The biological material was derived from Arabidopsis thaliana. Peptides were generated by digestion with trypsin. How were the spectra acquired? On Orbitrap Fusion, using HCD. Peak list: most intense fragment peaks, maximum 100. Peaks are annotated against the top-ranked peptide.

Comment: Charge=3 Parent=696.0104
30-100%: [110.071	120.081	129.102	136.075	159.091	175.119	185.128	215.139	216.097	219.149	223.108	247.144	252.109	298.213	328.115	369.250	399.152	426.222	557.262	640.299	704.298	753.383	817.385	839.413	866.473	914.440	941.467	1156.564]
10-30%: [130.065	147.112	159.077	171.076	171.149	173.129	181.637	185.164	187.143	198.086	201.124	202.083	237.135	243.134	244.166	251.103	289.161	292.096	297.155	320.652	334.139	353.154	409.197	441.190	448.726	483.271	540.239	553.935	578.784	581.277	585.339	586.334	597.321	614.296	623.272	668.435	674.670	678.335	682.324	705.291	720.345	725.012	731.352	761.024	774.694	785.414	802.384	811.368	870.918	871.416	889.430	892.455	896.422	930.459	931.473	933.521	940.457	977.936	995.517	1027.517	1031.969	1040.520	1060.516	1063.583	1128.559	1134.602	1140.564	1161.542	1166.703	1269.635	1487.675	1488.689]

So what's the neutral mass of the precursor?
With 1.00728 as the proton mass, (m/z − 1.00728) × 3 = 2085.009 Da.

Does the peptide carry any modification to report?
Yes, it has oxidation on M13.

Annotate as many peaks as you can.
175.119	y1 +R
289.161	y2 +N
426.222	y3 +H
557.262	y4 +M
704.298	y5 +M(ox)
817.385	y6 +L
409.197	y6++
930.459	y7 +L
802.384	y13++
870.918	y14++ +H
247.144	b2 +FV
483.271	b4 +VH
597.321	b5 +N
914.440	b8 +TSE
1027.517	b9 +L
1156.564	b10 +E
578.784	b10++
1269.635	b11 +L
540.239	y4-NH3
640.299	y5-CH4SO
753.383	y6-CH4SO
866.473	y7-CH4SO
995.517	y8-CH4SO
896.422	b8-H2O
448.726	b8-H2O++
219.149	a2
110.071	Imm-H
120.081	Imm-F
871.416	y14++ isotope

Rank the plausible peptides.
FVVHNTSELELLM(ox)MHNR (very high)

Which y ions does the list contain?
y1, y2, y3, y4, y5, y6, y7, y13 and y14.

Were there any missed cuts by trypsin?
No, none.

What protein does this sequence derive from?
Large ribosomal subunit protein eL32z (RPL32A, P49211), residues 75 to 91.

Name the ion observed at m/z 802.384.
What appears at m/z 802.384 is y13++, namely the last 13 residues (NTSELELLMMHNR), charge 2+.